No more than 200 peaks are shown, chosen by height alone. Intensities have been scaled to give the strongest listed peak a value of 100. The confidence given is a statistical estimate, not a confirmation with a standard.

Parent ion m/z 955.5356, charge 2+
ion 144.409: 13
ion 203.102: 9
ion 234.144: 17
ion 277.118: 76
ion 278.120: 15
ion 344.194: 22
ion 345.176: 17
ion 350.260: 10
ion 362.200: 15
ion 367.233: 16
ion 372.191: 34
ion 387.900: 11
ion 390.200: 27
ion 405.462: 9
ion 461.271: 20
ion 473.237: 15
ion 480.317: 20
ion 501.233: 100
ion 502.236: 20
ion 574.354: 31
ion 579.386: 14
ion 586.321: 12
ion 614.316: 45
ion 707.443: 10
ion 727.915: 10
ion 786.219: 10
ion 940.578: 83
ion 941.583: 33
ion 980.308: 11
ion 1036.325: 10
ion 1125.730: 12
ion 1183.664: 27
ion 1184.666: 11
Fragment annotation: y2+ 234.14 | y3+ 362.20 | y4+ 461.27 | y5+ 574.35 | y9+ 940.58 | y11+ 1183.66 | b3+ 372.19 | b4+ 501.23 | b5+ 614.32 | y3-NH3+ 345.18 | a3+ 344.19 | a4+ 473.24 | a5+ 586.32 | int FE 277.12 | int PGLV 367.23 | int IFE 390.20 | int PGLVL 480.32 | int PGLVLV 579.39 | int FE M+1 278.12 | b4+ M+1 502.24 | y9+ M+1 941.58 | y11+ M+1 1184.67
ID: (-17.03)-QIFELLDQPGLVLVQSK
P(correct): 0.99
Elemental formula: C89H144N20O26; Calculated monoisotopic mass: 1909.0561 Da; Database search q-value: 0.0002; Protein match: PurE domain-containing protein (PAICS, A0A671TYT7); Residues: 634-650

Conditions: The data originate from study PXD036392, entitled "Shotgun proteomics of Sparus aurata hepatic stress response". The sample was prepared from Sparus aurata. Conditions of this sample: material: liver; trial: hypoxia; time: 48 h. Cleavage enzyme: trypsin. Instrument | Q Exactive.